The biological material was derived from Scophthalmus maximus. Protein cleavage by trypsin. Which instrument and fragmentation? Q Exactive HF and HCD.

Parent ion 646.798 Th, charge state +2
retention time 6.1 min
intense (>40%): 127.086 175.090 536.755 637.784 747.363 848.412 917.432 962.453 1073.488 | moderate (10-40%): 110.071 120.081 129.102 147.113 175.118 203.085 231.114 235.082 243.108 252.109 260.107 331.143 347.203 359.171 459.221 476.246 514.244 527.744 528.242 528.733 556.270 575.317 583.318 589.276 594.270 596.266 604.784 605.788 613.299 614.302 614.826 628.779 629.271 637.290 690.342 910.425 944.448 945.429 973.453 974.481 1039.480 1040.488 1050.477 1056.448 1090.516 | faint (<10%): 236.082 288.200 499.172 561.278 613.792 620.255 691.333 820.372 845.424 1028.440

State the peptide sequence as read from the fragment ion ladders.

The 2+ precursor at m/z 646.798 corresponds to a neutral mass of 1291.581 Da.

y ions: C-terminus first, starting mass water plus a proton (19.018):
y1 175.118: +156.100 = R
y3 347.203: +172.085 = maybe A + T; order not shown
y4 476.246: +129.043 = E
y5 575.317: +99.071 = V
y6 690.342: +115.025 = D
y7 747.363: +57.021 = G
y8 848.412: +101.049 = T
y9 962.453: +114.041 = N
y10 1090.516: +128.063 = Q
Going from the last y ion to the whole peptide (MH+): 202.07 = maybe A + M, or D + S; order not shown

The b ladder begins at 1.007 (a proton) and is read from the N-terminus:
b2 203.085: +202.078 = maybe A + M, or D + S, or T + T; order not shown
b3 331.143: +128.058 = Q

Putting the steps together: [gap 202.078]QNTGDVE[gap 172.085]R. This is not a full sequence.

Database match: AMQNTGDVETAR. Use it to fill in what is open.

The gap of 202.078 is AM, calculated 202.078.
The gap of 172.085 is TA, calculated 172.085.
The whole peptide comes to 1291.583 Da, against 1291.581 measured.

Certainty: 99%
Peak labels:
- a2, 175.090
- y1, 175.118
- b2, 203.085
- internal-QN, 243.108
- internal-MQ, 260.107
- b3, 331.143
- y3, 347.203
- y4-NH3, 459.221
- y4, 476.246
- y10-H2O++, 536.755
- y5, 575.317
- y6, 690.342
- y7, 747.363
- y8, 848.412
- y9-H2O, 944.448
- y9-NH3, 945.429
- y9, 962.453
- y10-NH3, 1073.488
- y10, 1090.516